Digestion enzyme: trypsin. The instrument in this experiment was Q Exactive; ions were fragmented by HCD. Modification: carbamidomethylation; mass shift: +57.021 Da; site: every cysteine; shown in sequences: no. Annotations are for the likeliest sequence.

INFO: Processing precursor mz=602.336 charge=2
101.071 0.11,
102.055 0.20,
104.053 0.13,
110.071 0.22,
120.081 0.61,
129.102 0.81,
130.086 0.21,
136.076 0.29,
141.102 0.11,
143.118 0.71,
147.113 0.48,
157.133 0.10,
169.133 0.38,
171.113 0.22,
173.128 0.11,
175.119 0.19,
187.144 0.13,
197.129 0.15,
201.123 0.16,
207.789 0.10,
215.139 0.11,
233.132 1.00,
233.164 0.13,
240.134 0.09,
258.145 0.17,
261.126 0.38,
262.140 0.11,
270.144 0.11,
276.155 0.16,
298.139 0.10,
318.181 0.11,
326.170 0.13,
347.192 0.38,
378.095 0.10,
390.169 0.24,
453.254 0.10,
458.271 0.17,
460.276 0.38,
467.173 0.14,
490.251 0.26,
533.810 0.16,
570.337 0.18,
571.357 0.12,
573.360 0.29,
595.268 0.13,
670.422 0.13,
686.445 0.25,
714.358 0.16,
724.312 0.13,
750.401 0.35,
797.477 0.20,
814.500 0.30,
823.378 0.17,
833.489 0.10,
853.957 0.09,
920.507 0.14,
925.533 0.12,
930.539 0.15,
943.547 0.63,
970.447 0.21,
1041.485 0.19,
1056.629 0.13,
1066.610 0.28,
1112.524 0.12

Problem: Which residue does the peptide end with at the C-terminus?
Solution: Lysine (K).

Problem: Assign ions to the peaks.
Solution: y1 (147.113) | y2 (276.155) | y3 (347.192) | y4 (460.276) | y5 (573.360) | y6 (686.445) | y7 (814.500) | y8 (943.547) | y9 (1056.629) | b2 (261.126) | b3 (390.169) | y1-H2O (129.102) | y1-NH3 (130.086) | y2-H2O (258.145) | y7-NH3 (797.477) | y8-H2O (925.533) | b2-CH4SO (197.129) | b3-CH4SO (326.170) | a2 (233.132) | precursor-CH4SO^2+ (570.337) | imm(Q) (101.071) | imm(E) (102.055) | imm(M) (104.053)

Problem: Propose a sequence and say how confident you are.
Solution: M[Oxidation]LEQLLLAEK
Reliability: 0.99
Probable second peptide in the scan: AVM[Oxidation]DDFAAFVEKCCK, 3+, precursor 602.93. Ions: b2 (171.113) | y3 (467.173) | y4 (595.268) | y5 (724.312) | y6 (823.378) | y7 (970.447) | y8 (1041.485) | y9 (1112.524)